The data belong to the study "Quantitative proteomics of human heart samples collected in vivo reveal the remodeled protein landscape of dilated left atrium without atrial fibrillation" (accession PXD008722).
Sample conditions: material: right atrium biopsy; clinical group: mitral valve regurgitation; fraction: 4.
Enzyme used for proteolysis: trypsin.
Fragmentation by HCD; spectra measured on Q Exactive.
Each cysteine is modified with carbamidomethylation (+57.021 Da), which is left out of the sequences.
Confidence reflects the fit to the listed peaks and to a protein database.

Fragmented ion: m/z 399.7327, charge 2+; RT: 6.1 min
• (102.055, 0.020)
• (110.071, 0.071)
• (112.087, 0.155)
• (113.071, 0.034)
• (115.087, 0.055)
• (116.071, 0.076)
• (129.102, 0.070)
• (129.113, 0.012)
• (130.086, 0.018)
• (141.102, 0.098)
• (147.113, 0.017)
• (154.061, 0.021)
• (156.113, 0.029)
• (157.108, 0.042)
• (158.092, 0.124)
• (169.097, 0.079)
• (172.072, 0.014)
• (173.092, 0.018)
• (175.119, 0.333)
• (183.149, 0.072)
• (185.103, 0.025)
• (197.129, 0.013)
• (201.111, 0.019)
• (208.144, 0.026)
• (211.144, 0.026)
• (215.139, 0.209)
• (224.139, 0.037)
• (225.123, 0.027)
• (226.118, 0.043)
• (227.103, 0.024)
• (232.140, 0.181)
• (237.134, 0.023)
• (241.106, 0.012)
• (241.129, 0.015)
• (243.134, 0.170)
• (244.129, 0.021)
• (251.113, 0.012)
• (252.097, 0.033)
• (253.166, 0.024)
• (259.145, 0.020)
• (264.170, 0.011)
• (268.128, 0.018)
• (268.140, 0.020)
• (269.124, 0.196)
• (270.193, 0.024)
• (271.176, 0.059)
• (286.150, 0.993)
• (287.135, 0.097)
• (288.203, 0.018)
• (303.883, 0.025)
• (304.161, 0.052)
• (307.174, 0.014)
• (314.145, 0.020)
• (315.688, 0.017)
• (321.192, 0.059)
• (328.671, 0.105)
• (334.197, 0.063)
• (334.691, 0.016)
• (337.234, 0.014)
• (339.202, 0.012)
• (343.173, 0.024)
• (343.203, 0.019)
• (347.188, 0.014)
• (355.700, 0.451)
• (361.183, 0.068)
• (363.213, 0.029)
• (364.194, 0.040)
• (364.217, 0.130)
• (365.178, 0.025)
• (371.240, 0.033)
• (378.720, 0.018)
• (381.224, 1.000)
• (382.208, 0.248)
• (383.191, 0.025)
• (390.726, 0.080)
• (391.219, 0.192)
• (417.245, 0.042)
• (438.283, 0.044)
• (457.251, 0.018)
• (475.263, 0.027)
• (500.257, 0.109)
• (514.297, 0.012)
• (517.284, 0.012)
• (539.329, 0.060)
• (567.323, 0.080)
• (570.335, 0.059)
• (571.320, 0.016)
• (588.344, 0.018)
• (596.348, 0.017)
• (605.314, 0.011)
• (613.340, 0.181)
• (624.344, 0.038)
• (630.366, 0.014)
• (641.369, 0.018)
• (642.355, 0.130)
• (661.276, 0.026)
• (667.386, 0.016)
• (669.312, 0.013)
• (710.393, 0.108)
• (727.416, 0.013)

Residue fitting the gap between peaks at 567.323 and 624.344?
Difference 57.021, in line with glycine (G) (residue mass 57.021).

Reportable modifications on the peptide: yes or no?
None.

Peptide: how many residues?
7 residues in total.

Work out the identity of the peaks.
y(1) +R: 175.119
y(2) +G: 232.140
y(3) +E: 361.183
y(4) +R: 517.284
y(4)(2+): 259.145
y(5) +I: 630.366
y(5)(2+): 315.688
y(6) +P: 727.416
y(6)(2+): 364.217
b(2) +AP: 169.097
b(4) +IR: 438.283
b(5) +E: 567.323
b(6) +G: 624.344
y(1)-H2O: 157.108
y(1)-NH3: 158.092
y(3)-H2O: 343.173
y(4)-NH3: 500.257
y(5)-NH3: 613.340
y(5)-NH3(2+): 307.174
y(6)-NH3: 710.393
y(6)-NH3(2+): 355.700
b(3)-H2O: 264.170
b(6)-NH3(2+): 304.161
a(2): 141.102
a(5): 539.329
a(6): 596.348
prec-H2O(2+): 390.726
prec-NH3(2+): 391.219
E immonium: 102.055
R-NH3 immonium: 112.087
R immonium: 129.113

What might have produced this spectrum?
APIREGR
Probability: 0.99

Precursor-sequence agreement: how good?
Against the calculated m/z of 399.7327, the error is +0.1 ppm.

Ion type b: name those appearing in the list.
b2, b4, b5 and b6.